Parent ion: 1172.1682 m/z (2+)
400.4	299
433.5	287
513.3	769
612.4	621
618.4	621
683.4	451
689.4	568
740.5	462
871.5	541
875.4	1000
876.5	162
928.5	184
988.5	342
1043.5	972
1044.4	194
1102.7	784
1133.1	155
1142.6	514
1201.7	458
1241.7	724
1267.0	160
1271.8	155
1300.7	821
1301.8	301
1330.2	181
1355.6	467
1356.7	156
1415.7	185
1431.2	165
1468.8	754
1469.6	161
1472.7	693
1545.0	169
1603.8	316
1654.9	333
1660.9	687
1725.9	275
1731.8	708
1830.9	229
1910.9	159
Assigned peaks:
mz,ion
875.4,y6
1043.5,b9
1300.7,y10
1102.7,y8
513.3,b3
1468.8,b13
1241.7,b11
1731.8,y15
1472.7,y12
1660.9,y14
612.4,b4
618.4,y4
689.4,y5
871.5,b7
1142.6,b10
1355.6,b12
740.5,b6
1201.7,y9
683.4,b5
988.5,y7
1654.9,b14
1603.8,y13
1301.8,y10 isotope
400.4,b2
1725.9,b15
1830.9,y16
1044.4,b9 isotope
1415.7,y11
928.5,b8
876.5,y6 isotope
1469.6,b13 isotope
1910.9,b17
1356.7,b12 isotope
Suggested sequence: (+229.16)-GLLVAGMGDVVNIWAGQGK(+229.16)
Confidence in the match: 99%
Modified residues: a TMT 6/10/11-plex tag on the N-terminus and a TMT 6/10/11-plex tag on K19
Error: +1.4 ppm
Cleavages seen: 15 of 18
Source protein: WD repeat-containing protein 46 (WDR46, O15213)
Residues: 413-431
Neutral mass: 2342.322 Da
Order not shown by the fragments: G1-L2, G16-Q17, G18-K19

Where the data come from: Sample species: Homo sapiens. The study maps the proximity interactomes of the five C9orf72 dipeptide repeat proteins (polyGA, polyGR, polyPR, polyPA, polyGP; 125 repeats) fused to BioID2 and overexpressed in HEK293T cells, compared with BioID2 alone. Biotinylated proteins were pulled down with streptavidin and quantified in triplicate by TMT multiplexing, and the polyGA–VCP interaction was followed up. Protein cleavage by trypsin. How were the spectra acquired? On Orbitrap Fusion Lumos, using CID. MS2 resolution: low (0.5 m/z tolerance).